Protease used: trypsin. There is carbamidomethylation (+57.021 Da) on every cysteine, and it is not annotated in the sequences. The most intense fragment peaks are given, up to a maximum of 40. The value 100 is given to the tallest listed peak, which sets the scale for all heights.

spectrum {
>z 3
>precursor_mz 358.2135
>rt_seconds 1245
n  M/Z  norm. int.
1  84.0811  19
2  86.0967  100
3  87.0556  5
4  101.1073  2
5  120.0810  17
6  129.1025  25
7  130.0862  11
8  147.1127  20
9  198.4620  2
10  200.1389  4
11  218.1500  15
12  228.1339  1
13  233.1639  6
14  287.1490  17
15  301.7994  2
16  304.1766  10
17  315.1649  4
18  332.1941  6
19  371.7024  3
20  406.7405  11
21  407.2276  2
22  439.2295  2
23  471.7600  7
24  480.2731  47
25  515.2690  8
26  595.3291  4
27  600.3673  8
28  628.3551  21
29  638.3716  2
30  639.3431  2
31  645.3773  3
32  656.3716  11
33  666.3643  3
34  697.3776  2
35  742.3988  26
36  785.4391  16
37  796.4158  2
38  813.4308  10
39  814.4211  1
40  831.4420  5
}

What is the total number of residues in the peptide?
9 residues.

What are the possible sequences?
LFRPNLNAK, 0.99

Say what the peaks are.
147.1127 y1 +K | 218.1500 y2 +A | 332.1941 y3 +N | 656.3716 y6 +PNL | 406.7405 y7(2+) +R | 480.2731 y8(2+) +F | 628.3551 b5 | 129.1025 y1-H2O | 130.0862 y1-NH3 | 200.1389 y2-H2O | 315.1649 y3-NH3 | 639.3431 y6-NH3 | 471.7600 y8-NH3(2+) | 233.1639 a2 | 228.1339 internal NL | 304.1766 internal FR | 439.2295 internal PNLN | 515.2690 internal FRPN | 84.0811 imm(K-NH3) | 86.0967 imm(L/I) | 87.0556 imm(N) | 101.1073 imm(K) | 120.0810 imm(F)

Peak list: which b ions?
b5.

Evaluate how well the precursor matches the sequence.
Calculated m/z 358.2136 implies an error of -0.2 ppm.

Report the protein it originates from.
Branched-chain-amino-acid aminotransferase (SMACR_05595, A0A8S8ZEV9), residues 128 to 136.

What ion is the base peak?
m/z 86.0967 is due to imm(L/I), that is, the immonium ion of leucine or isoleucine.